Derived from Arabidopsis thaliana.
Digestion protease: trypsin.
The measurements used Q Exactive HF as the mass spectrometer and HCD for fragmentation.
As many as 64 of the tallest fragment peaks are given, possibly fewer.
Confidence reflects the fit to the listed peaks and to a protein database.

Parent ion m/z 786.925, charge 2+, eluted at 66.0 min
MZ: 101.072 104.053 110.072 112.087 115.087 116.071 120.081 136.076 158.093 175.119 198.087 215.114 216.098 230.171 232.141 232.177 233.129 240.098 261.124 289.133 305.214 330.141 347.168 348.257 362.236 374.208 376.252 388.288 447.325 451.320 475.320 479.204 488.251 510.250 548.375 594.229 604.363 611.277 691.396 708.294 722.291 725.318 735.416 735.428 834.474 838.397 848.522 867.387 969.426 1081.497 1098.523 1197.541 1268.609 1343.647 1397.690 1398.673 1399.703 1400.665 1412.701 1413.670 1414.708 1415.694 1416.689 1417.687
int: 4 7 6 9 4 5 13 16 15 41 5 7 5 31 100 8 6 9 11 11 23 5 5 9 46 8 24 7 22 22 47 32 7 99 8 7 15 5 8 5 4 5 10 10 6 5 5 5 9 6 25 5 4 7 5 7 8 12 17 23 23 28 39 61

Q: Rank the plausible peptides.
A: [+304.2071]-GIPYLNTYDGR [99%]

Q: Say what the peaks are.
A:
  232.141 y2
  475.320 b2
  362.236 b1
  175.119 y1
  1098.523 y9
  305.214 whole tag
  447.325 a2
  136.076 imm. Y
  158.093 y1-NH3
  112.087 imm. R-NH3
  374.208 IPY internal
  215.114 y2-NH3
  488.251 PYLN internal
  1081.497 y9-NH3
  330.141 y3-NH3
  347.168 y3
  611.277 y5
  708.294 y6-NH3
  725.318 y6
  848.522 b5
Looks chimeric with: [+304.2071]-AVEMVNDGFMR (2+), giving y4 510.250, b3 604.363, b5 834.474, y8 969.426, y10 1197.541, b10 1398.673